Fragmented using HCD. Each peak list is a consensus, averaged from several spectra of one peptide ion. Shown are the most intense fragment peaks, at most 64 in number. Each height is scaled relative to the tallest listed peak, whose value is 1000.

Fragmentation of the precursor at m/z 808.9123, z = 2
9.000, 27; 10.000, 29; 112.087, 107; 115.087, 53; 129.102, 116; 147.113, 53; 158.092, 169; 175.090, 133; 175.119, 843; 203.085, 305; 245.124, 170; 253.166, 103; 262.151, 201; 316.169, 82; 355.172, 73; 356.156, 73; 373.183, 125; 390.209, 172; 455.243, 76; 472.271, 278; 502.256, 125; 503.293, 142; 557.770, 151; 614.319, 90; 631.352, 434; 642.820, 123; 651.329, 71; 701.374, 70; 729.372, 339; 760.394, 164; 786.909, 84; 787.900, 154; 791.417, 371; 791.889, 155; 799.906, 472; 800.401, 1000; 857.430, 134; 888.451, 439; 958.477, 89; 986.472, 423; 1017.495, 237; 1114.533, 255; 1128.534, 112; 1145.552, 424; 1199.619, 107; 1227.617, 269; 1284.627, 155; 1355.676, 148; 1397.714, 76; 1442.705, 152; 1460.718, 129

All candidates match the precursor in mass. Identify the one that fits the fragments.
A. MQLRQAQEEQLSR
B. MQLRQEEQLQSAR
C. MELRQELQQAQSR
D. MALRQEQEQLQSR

D fits best. Matching the b and y ions to the spectrum gives 8 for A, 5 for B, 7 for C and 21 for D.

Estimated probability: 0.99
Peak annotations: 175.119 is y1 +R; 262.151 is y2 +S; 390.209 is y3 +Q; 503.293 is y4 +L; 631.352 is y5 +Q; 760.394 is y6 +E; 888.451 is y7 +Q; 1017.495 is y8 +E; 1145.552 is y9 +Q; 651.329 is y10++ +R; 203.085 is b2 +MA; 316.169 is b3 +L; 472.271 is b4 +R; 729.372 is b6 +QE; 857.430 is b7 +Q; 986.472 is b8 +E; 1114.533 is b9 +Q; 557.770 is b9++; 1227.617 is b10 +L; 1355.676 is b11 +Q; 1442.705 is b12 +S; 158.092 is y1-NH3; 245.124 is y2-NH3; 373.183 is y3-NH3; 1128.534 is y9-NH3; 1284.627 is y10-NH3; 642.820 is y10-NH3++; 1397.714 is y11-NH3; 455.243 is b4-NH3; 175.090 is a2; 701.374 is a6; 958.477 is a8; 1199.619 is a10; 799.906 is parent-H2O++; 800.401 is parent-NH3++; 112.087 is imm(R-NH3)